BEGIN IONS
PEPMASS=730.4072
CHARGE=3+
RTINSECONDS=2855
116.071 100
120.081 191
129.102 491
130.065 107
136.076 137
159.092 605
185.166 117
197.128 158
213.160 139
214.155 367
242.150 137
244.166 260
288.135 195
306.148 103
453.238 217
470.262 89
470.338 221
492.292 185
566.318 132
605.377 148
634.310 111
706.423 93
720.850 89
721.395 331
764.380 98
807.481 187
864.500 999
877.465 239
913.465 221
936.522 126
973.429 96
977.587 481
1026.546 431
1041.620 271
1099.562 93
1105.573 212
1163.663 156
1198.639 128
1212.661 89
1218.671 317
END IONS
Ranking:
- VLVDKEDNIWLGTTLGLFR (secure)
Calculated monoisotopic mass: 2188.1892 Da
Precursor error: +4.8 ppm
Explained intensity: 45%
Bonds covered: 9 of 18
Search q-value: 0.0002
From protein: histidine kinase (Celly_2353, F0RGW8)
Precursor neutral mass: 2188.200 Da
Order not shown by the fragments: V1-L2, V3-N8, G16-R19
Interpreted peaks: 864.500 (y8) | 159.092 (immonium W) | 977.587 (y9) | 1026.546 (b9) | 913.465 (b8) | 120.081 (immonium F) | 807.481 (y7) | 492.292 (y4) | 1163.663 (y10) | 605.377 (y5) | 213.160 (b2) | 185.166 (a2) | 706.423 (y6)

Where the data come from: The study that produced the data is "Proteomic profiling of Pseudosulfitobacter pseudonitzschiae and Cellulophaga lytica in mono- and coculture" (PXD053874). Species in the dataset: Cellulophaga lytica and Pseudosulfitobacter pseudonitzschiae. Experimental condition: material: cells from agar colonies; medium: RMAR agar (1.2% agar). Proteins were proteolysed with trypsin. Instrument and fragmentation method: Orbitrap Exploris 480, HCD.